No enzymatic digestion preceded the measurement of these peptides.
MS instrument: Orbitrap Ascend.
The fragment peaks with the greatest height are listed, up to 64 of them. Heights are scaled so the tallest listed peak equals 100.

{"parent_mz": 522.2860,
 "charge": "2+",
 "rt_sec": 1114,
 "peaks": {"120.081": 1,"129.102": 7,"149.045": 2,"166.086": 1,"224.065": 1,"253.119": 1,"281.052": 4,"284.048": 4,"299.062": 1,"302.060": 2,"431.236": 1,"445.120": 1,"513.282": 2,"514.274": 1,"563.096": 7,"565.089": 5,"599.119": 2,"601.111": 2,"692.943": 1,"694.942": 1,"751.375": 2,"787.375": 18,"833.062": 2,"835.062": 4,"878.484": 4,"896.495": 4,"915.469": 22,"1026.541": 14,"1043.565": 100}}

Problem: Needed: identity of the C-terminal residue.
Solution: It is phenylalanine (F).

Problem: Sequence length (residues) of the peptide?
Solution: Its length is 9 residues.

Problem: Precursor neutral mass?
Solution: A neutral mass of 1042.557 Da follows from (m/z − 1.00728) × 2.

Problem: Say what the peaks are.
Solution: {"1043.57": "precursor", "915.47": "y8", "787.38": "y7", "878.48": "b8", "513.28": "precursor-18(2+)", "253.12": "y2", "120.08": "F immonium", "166.09": "y1", "431.24": "b8-17(2+)"}

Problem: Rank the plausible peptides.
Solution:
#1 KKFRSGSSF: firm, 99%

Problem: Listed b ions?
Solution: b8.

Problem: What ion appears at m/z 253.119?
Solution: The ion y2 accounts for m/z 253.119: the last 2 residues (SF), charge 1+.

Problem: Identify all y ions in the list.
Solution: y1, y2, y7 and y8.